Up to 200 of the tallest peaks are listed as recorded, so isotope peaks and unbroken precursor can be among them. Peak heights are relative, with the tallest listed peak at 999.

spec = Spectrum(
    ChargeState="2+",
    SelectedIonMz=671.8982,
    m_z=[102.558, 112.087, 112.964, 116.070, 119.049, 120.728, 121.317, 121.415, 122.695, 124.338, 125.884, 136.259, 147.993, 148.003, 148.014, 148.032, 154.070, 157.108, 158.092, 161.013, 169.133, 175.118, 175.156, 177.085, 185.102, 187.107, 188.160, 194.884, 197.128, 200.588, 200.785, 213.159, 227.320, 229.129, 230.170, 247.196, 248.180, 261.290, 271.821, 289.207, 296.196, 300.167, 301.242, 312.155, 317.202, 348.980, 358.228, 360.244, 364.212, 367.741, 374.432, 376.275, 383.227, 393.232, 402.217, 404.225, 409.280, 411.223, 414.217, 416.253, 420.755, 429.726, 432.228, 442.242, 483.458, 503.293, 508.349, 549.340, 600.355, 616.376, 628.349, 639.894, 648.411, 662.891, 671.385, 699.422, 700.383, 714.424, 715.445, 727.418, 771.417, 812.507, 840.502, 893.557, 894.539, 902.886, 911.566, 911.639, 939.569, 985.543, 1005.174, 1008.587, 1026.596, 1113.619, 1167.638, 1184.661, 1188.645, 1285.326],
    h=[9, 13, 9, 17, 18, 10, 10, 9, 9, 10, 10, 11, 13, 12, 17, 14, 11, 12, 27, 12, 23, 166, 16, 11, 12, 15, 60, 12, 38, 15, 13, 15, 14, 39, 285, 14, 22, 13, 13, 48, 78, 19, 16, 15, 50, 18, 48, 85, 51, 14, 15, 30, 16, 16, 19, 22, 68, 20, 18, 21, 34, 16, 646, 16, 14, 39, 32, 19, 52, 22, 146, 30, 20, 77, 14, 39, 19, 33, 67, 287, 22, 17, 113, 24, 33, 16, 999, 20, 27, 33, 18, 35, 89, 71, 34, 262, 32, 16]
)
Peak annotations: y1 +R at 175.118 | y4 +SAA at 404.225 | y5 +V at 503.293 | y6 +I at 616.376 | y7 +V at 715.445 | y7++ at 358.228 | y9 +PV at 911.566 | b1 +(+229.16)-S at 317.202 | b2 +D at 432.228 | b4 +PV at 628.349 | b5 +V at 727.418 | b6 +I at 840.502 | b7 +V at 939.569 | b8 +S at 1026.596 | y1-H2O at 157.108 | y1-NH3 at 158.092 | y2-NH3 at 229.129 | y3-NH3 at 300.167 | y9-H2O at 893.557 | y9-NH3 at 894.539 | b2-H2O at 414.217 | b8-H2O at 1008.587 | a1 at 289.207 | a4 at 600.355 | a5 at 699.422 | a6 at 812.507 | precursor-H2O++ at 662.891 | PV-CO internal at 169.133 | VS internal at 187.107 | PV internal at 197.128 | VI internal at 213.159 | PVV internal at 296.196 | DPV internal at 312.155 | PVVI internal at 409.280 | DPVV internal at 411.223 | PVVIV internal at 508.349 | imm(R-NH3) at 112.087 | whole tag at 230.170
Sequence: (+229.16)-SDPVVIVSAAR (confidence 0.99)
Formula: C56[13C]4H104N15[15N]O18; Theoretical neutral mass: 1341.7819 Da; Precursor error: -0.0 ppm; Intensity explained: 72%; Bond coverage: 8 of 10; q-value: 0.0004

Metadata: The sample was sourced from Mus musculus. The sample: strain: C57BL/6J; genotype: wild type. Cleavage enzyme: trypsin. Instrument | Orbitrap Fusion Lumos.